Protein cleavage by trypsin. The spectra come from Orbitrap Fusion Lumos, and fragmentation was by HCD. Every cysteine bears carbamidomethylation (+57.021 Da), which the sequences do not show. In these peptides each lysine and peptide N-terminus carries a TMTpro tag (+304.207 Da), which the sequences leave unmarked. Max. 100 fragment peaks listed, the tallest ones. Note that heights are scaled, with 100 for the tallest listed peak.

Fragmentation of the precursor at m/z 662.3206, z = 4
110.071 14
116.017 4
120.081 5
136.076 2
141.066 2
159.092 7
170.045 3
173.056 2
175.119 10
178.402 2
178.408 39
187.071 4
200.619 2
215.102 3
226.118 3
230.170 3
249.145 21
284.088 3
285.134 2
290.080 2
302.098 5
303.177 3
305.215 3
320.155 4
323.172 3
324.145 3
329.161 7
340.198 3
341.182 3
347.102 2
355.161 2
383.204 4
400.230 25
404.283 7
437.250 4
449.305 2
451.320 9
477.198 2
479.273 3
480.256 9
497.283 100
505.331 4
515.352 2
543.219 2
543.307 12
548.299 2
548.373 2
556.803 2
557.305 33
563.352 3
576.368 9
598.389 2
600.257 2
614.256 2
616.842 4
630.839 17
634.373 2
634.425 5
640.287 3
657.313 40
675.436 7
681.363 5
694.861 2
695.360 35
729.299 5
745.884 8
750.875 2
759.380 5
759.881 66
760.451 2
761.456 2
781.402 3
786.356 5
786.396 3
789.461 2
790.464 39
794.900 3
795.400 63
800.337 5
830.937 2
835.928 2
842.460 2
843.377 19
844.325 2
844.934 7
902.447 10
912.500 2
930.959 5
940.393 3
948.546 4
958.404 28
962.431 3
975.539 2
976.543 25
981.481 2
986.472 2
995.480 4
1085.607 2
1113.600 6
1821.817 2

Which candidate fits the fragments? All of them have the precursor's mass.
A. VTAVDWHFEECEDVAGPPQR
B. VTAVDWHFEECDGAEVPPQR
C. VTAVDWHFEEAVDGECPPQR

VTAVDWHFEEAVDGECPPQR (C). Matched b and y ions by option: 17 for A, 17 for B and 27 for C.

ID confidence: 99%
Labelled peaks:
y1 175.119
y2 303.177
y3 400.230
y3(2+) 200.619
y4 497.283
y4(2+) 249.145
y5 657.313
y5(2+) 329.161
y6 786.356
y7 843.377
y8 958.404
b1 404.283
b2 505.331
b3 576.368
b4 675.436
b5 790.464
b6 976.543
b7 1113.600
b7(2+) 557.305
b8(2+) 630.839
b9(2+) 695.360
b10(2+) 759.881
b11(2+) 795.400
b12(2+) 844.934
b13(2+) 902.447
b14(2+) 930.959
b15(2+) 995.480
y3-NH3 383.204
y4-H2O 479.273
y4-NH3 480.256
y5-NH3 640.287
y8-H2O 940.393
b7-H2O(2+) 548.299
b10-H2O(2+) 750.875
b11-H2O(2+) 786.396
b12-H2O(2+) 835.928
b15-H2O(2+) 986.472
a3 548.373
a6 948.546
a7 1085.607
int. DG 173.056
int. GE 187.071
int. VD 215.102
int. PQ 226.118
int. DGE-H2O 284.088
int. HF 285.134
int. EC 290.080
int. DGE 302.098
int. PPQ 323.172
int. WH 324.145
int. GEC 347.102
int. FEEA 477.198
int. HFEE 543.219
int. WHFE 600.257
imm(H) 110.071
imm(F) 120.081
imm(W) 159.092
tag ion 305.215